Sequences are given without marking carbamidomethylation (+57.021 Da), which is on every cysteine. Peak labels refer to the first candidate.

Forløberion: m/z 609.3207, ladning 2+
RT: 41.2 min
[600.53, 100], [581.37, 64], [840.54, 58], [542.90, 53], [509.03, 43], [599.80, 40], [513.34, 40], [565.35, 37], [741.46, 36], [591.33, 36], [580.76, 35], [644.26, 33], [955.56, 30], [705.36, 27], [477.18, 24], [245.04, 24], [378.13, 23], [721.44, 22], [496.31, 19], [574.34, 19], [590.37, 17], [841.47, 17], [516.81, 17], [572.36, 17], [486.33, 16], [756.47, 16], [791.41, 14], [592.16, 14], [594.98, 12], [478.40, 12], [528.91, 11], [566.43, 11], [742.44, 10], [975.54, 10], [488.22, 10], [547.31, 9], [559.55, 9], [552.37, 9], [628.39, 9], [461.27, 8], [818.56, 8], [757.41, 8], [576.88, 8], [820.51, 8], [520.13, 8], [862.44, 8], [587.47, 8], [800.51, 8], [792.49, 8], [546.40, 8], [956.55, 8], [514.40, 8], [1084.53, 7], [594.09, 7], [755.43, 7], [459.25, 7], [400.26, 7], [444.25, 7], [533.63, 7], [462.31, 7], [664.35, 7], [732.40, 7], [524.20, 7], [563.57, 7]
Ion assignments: 378.13 (y3), 477.18 (y4), 590.37 (y5), 705.36 (y6), 400.26 (b4), 513.34 (b5), 628.39 (b6), 741.46 (b7), 840.54 (b8), 955.56 (b9), 1084.53 (b10), 542.90 (b10++), 245.04 (y2-H2O), 459.25 (y4-H2O), 800.51 (y7-H2O), 496.31 (b5-NH3), 600.53 (parent-H2O++), 514.40 (b5 iso1), 742.44 (b7 iso1), 841.47 (b8 iso1), 956.55 (b9 iso1)
ID: KSLALDIVDED - 99%
PTMs: none
Formula: C52H88N12O21
Monoisotopic mass: 1216.6187 Da
Error: +6.7 ppm
Share of listed intensity explained: 45%
Cleavages seen: 7 of 10
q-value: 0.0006
Peptide ends: one end was not made by the enzyme

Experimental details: The fragmentation method was CID, and the measurements were made on Orbitrap Fusion ETD. Fragment tolerance: 0.5 m/z. These are synthetic peptides, not a digest.